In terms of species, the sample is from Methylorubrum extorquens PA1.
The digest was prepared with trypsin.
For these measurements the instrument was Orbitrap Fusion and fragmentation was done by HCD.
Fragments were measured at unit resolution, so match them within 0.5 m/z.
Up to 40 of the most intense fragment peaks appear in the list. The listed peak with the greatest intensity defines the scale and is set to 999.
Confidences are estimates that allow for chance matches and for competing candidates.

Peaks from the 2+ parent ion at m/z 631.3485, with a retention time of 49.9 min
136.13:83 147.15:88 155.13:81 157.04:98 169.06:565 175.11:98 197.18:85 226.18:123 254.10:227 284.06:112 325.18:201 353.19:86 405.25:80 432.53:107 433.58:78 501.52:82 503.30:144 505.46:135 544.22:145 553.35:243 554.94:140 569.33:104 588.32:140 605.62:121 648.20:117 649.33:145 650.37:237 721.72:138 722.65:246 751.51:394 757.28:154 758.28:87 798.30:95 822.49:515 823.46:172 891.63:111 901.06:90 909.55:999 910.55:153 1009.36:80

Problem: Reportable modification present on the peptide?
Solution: No modifications to list.

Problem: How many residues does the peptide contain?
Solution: Number of residues: 13.

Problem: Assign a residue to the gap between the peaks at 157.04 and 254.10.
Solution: The observed gap, 97.06, agrees with the residue mass of proline (P), 97.05.

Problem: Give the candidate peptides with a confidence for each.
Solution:
1. VGPVSATFAGTVR	0.99

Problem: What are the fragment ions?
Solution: y9 (909.55), y8 (822.49), y7 (751.51), y11(2+) (553.35), y6 (650.37), b3 (254.10), a4 (325.18), y8 isotope (823.46), y9 isotope (910.55), y5 (503.30), a3 (226.18), y1 (175.11), b2 (157.04), b4 (353.19)

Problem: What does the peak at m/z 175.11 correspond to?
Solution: The identity of the m/z 175.11 peak is y1: the last residue (R), charge 1+.

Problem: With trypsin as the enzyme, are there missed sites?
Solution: None present.

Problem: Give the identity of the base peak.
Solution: The identity of the m/z 909.55 peak is y9: the last 9 residues (SATFAGTVR), charge 1+.